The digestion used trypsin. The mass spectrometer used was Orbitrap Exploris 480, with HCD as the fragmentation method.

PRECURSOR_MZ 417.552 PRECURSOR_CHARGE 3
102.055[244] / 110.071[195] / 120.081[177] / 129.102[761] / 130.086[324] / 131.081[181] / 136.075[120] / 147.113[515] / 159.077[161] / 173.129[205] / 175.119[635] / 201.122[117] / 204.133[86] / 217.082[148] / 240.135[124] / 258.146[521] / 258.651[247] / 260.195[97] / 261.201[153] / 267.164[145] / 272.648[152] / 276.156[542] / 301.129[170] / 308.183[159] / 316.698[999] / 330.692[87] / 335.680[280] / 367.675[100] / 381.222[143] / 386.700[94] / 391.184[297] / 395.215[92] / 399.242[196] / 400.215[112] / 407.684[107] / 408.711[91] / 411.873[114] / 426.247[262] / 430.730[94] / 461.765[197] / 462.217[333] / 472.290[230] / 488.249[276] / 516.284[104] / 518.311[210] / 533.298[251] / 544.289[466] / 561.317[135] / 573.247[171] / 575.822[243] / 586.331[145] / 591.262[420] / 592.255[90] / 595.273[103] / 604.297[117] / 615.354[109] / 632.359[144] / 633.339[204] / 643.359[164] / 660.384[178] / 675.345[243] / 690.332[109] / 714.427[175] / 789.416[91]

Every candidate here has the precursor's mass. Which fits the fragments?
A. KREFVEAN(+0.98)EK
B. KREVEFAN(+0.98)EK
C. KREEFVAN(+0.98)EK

Chosen: A (KREFVEAN(+0.98)EK).

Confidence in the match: 99%
Annotation: {"E immonium": 102.055, "F immonium": 120.081, "y1-H2O": 129.102, "y1-NH3": 130.086, "y1": 147.113, "y2-H2O": 258.146, "b4-NH3²⁺": 272.648, "y2": 276.156, "b5²⁺": 330.692, "b6-NH3²⁺": 386.700, "y3": 391.184, "b6²⁺": 395.215, "parent-NH3³⁺": 411.873, "b7²⁺": 430.730, "y4": 462.217, "b8²⁺": 488.249, "b4-NH3": 544.289, "b4": 561.317, "y5-H2O": 573.247, "y5": 591.262, "b5-NH3": 643.359, "b5": 660.384, "y6": 690.332, "b6": 789.416}